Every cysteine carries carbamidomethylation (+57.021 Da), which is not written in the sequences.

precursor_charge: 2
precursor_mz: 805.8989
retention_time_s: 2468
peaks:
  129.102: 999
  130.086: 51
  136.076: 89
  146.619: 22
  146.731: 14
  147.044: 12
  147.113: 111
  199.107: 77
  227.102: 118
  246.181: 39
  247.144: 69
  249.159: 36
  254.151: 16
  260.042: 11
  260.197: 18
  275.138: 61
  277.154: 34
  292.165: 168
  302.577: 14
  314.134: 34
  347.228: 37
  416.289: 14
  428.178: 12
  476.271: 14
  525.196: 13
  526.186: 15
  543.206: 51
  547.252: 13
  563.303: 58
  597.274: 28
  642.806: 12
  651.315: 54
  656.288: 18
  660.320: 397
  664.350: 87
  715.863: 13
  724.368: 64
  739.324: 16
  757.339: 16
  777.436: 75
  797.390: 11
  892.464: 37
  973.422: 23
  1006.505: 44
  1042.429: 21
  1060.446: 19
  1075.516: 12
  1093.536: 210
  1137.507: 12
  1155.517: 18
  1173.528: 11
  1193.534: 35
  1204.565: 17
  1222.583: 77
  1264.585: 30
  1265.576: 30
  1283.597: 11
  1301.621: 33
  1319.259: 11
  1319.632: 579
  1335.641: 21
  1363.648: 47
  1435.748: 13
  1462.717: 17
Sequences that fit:
1) YKPESNDLTSESIK (firm)
Mass error: -0.2 ppm
Share of listed intensity explained: 83%
Backbone bonds with an ion: 13 of 13
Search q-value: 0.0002
Protein match: Protein disulfide-isomerase (GEV33_011482, A0A8J6HC11)
Species: Tenebrio molitor
Observed mass: 1609.783 Da
Order taken from the database: none
Ions assigned:
ion	m/z
y1-18	129.102
y1-17	130.086
imm. Y	136.076
y1	147.113
int. PE-28	199.107
int. PE	227.102
y2	260.197
b2-17	275.138
b2	292.165
int. PES	314.134
y3	347.228
int. PESN	428.178
y4	476.271
int. PESND	543.206
y5	563.303
y12-18^2	651.315
int. PESNDL	656.288
y12^2	660.320
y6	664.350
y13^2	724.368
y7	777.436
precursor-17^2	797.390
y8	892.464
y9	1006.505
y10	1093.536
y11-18	1204.565
y11	1222.583
y12-18	1301.621
y12	1319.632
Probable second peptide in the scan: IYVNSDRETDAVVK (2+), giving y2 246.181, b2 277.154, y4 416.289, b11 1264.585, b12 1363.648, b13 1462.717

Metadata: In terms of species, the sample is from Tenebrio molitor. Gonad proteins digested to peptides; EASY-nLC 1200 with C18 trap and 15 cm analytical column, 120-min gradient, Q Exactive HF, data-dependent acquisition. Recorded for this sample: material: ovary; time: 1 days post-eclosion. Peptides were generated by digestion with trypsin. The instrument was Q Exactive HF, and the fragmentation method was HCD.